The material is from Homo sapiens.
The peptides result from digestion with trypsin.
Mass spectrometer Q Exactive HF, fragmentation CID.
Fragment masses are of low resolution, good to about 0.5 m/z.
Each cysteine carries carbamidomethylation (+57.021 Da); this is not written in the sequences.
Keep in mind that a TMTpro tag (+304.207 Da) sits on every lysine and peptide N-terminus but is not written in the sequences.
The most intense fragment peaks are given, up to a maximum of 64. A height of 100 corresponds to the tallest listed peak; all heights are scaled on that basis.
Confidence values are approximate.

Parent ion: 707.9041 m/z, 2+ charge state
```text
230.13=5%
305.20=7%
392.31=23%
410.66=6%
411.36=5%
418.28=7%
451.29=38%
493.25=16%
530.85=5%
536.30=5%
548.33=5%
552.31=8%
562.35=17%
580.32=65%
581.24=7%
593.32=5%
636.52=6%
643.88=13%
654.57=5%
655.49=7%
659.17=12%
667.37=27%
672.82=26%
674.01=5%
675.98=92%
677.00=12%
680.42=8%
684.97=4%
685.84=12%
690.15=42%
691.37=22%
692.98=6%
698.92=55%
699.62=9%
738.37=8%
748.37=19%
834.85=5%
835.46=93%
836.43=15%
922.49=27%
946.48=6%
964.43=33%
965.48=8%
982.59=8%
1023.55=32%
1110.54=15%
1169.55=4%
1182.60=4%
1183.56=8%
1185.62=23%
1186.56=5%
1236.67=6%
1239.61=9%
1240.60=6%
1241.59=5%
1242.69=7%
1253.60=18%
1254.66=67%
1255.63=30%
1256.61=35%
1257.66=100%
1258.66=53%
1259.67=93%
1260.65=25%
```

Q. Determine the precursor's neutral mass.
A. The m/z less the proton mass (1.00728), all multiplied by 2, is 1413.794 Da.

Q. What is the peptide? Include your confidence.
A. STSPASEK (very strong)

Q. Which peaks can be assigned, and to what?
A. 451.29 = y1, 667.37 = y3, 738.37 = y4, 835.46 = y5, 418.28 = y5(2+), 922.49 = y6, 1023.55 = y7, 392.31 = b1, 493.25 = b2, 748.37 = b5, 964.43 = b7, 946.48 = b7-H2O, 552.31 = a3, 562.35 = y2-H2O or b3-H2O, 580.32 = y2 or b3, 698.92 = prec-H2O(2+), 836.43 = y5 13C, 965.48 = b7 13C